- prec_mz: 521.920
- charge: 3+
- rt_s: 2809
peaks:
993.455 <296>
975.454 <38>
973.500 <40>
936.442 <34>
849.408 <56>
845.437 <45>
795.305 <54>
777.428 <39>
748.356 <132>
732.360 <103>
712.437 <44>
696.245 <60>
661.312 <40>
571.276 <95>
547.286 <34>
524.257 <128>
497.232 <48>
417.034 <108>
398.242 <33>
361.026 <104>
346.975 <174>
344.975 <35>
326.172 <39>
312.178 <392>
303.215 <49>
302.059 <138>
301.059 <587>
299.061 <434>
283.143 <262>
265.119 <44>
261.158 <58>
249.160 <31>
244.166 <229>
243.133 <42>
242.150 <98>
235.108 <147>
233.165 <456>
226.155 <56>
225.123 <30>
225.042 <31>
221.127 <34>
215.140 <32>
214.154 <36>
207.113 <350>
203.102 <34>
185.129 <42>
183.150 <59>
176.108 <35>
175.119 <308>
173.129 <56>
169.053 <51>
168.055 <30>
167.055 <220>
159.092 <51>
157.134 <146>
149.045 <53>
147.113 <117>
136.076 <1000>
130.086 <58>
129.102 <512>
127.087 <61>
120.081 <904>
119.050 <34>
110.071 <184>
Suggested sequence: FIYFGSTSNDEKR - 0.99
Modifications: none | Chemical formula: C70H102N18O23 | Monoisotopic mass: 1562.7365 Da | Cleavages seen: 8 of 12 | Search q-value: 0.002 | Measured neutral mass: 1562.738 Da | Order not fixed by the main ion series: F1-I2, Y3-F4, S8-N9, D10-E11
Matched peaks:
y1: 175.119
y2: 303.215
y4: 547.286
y6: 748.356
y7: 849.408
y8: 936.442
y9: 993.455
y9^2: 497.232
b2: 261.158
y9-H2O: 975.454
a2: 233.165
F immonium: 120.081
Y immonium: 136.076

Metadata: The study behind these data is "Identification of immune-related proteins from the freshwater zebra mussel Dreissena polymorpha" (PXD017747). Derived from Dreissena polymorpha. The study looks for immune proteins of the zebra mussel Dreissena polymorpha by exposing pooled hemolymph ex vivo for 4 h to the protozoan Cryptosporidium parvum or to RNA poly I:C (a virus mimic), against unexposed controls. Hemocytes and plasma were analysed separately by label-free shotgun proteomics, with five replicates per condition and compartment. Digestion: trypsin. The data come from Q Exactive HF.